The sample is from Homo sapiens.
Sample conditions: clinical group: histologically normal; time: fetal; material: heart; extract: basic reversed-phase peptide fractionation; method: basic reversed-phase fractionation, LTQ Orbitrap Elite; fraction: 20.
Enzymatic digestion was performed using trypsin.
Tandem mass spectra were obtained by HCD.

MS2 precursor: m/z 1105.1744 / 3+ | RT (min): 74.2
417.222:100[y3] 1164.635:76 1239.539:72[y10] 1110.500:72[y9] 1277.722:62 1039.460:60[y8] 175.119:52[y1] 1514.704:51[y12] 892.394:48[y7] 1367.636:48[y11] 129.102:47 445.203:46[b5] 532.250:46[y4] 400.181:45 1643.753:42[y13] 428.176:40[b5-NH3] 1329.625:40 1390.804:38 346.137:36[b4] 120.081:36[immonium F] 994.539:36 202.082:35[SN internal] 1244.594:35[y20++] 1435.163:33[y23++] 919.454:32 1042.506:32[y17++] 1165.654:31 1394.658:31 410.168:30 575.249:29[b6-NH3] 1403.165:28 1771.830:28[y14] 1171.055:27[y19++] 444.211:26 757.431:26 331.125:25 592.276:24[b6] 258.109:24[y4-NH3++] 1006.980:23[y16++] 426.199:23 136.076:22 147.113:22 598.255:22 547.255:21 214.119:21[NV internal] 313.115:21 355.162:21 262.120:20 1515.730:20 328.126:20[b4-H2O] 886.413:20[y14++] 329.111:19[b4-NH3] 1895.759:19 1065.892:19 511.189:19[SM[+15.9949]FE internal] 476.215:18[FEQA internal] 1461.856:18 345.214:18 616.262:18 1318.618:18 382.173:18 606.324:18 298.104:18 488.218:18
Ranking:
1) GSSNVFSM[+15.9949]FEQAQIQEFKEAFSC[+57.0215]IDQNR | 0.99
Modified residues: oxidation on M8 and carbamidomethylation on C23
Formula: C142H213N39O49S2
Error: +6.0 ppm
Taxon: Homo sapiens
Stretches of unproven order: G1-N4, S7-M8, E10-Q11, Q13-I14, S22-I24, Q26-N27